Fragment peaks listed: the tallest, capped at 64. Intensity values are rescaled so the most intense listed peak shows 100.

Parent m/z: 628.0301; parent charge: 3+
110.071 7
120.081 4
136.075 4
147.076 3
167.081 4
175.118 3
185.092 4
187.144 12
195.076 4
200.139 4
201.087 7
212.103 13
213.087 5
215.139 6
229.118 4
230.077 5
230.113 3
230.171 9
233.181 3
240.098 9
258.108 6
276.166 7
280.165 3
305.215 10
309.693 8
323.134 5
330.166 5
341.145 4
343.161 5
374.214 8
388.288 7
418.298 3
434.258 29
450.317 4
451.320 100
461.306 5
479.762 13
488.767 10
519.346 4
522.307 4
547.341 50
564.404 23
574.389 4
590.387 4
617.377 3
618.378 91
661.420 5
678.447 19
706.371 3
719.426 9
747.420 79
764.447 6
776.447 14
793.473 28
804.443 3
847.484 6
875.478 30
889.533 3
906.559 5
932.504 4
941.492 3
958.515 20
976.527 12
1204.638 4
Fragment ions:
m/z 451.32: y1 +K(tmtpro)
m/z 564.40: y2 +I
m/z 678.45: y3 +N
m/z 793.47: y4 +N(deam)
m/z 906.56: y5 +L
m/z 434.26: b1 +(tmtpro)-E
m/z 547.34: b2 +L
m/z 618.38: b3 +A
m/z 747.42: b4 +E
m/z 875.48: b5 +Q
m/z 976.53: b6 +T
m/z 1204.64: b8 +LN(deam)
m/z 661.42: y3-NH3
m/z 776.45: y4-NH3
m/z 889.53: y5-NH3
m/z 958.52: b6-H2O
m/z 519.35: a2
m/z 590.39: a3
m/z 719.43: a4
m/z 847.48: a5
m/z 187.14: internal-TL-CO
m/z 201.09: internal-AE
m/z 212.10: internal-QT-H2O
m/z 215.14: internal-TL
m/z 229.12: internal-LN(deam)
m/z 230.08: internal-N(deam)N
m/z 230.11: internal-QT
m/z 240.10: internal-EQ-H2O
m/z 258.11: internal-EQ
m/z 330.17: internal-TLN(deam)
m/z 343.16: internal-LN(deam)N
m/z 305.22: cleaved tag
Plausible peptides:
#1 (tmtpro)-ELAEQTLN(deam)NIK(tmtpro)	0.99
PTMs: a TMTpro tag on the N-terminus, deamidation on N8 and a TMTpro tag on K11; Theoretical neutral mass: 1881.0704 Da; Share of listed intensity explained: 80%; Protein: ATP-dependent RNA helicase DDX1 (DDX1, Q92499); Location: 297-307; Protein's organism: Homo sapiens; Neutral mass: 1881.068 Da

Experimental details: Biological source: Homo sapiens. Recorded for this sample: material: cells. Digestion enzyme: trypsin. Fragmentation technique: HCD.